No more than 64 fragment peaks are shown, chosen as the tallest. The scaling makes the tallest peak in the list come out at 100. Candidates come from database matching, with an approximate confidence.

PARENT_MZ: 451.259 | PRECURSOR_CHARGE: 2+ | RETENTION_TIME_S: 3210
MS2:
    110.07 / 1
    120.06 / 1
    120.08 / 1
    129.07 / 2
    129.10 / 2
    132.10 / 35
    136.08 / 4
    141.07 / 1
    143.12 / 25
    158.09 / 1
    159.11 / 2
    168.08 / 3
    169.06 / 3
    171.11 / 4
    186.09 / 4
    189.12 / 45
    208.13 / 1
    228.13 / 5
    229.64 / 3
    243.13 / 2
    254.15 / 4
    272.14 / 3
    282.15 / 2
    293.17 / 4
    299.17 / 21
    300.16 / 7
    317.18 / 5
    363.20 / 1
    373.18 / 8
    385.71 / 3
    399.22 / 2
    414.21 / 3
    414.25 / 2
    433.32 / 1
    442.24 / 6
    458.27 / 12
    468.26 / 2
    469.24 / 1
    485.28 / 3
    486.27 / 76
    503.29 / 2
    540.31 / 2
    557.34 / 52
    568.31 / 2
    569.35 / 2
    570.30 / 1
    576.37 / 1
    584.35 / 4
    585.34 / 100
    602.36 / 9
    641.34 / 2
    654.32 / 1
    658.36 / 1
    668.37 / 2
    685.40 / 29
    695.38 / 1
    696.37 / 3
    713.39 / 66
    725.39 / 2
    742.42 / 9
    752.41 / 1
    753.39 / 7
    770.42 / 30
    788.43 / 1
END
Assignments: 132.10 y1 +L; 189.12 y2 +G; 317.18 y3 +Q; 272.14 b2 +RD; 373.18 b3 +T; 486.27 b4 +L; 585.34 b5 +V; 293.17 b5++; 713.39 b6 +Q; 770.42 b7 +G; 385.71 b7++; 171.11 y2-H2O; 299.17 y3-H2O; 300.16 y3-NH3; 399.22 y4-NH3; 468.26 b4-H2O; 469.24 b4-NH3; 568.31 b5-NH3; 695.38 b6-H2O; 696.37 b6-NH3; 752.41 b7-H2O; 753.39 b7-NH3; 458.27 a4; 557.34 a5; 685.40 a6; 742.42 a7; 158.09 internal-QG-CO; 186.09 internal-QG; 228.13 internal-VQ
Candidate: RDTLVQGL
Assignment confidence: 99%
Other contenders: -
Modifications: none
Molecular formula: C38H68N12O13
Monoisotopic mass: 900.5029 Da
Cleavages seen: 6 of 7
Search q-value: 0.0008
Precursor neutral mass: 900.503 Da
Residues the ladder does not order: R1-D2

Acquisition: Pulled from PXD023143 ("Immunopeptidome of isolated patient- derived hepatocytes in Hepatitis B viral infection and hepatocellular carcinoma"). Sample species: Homo sapiens. Measurement was carried out with no protease digestion. Mass spectrometer Orbitrap Fusion Lumos, fragmentation HCD.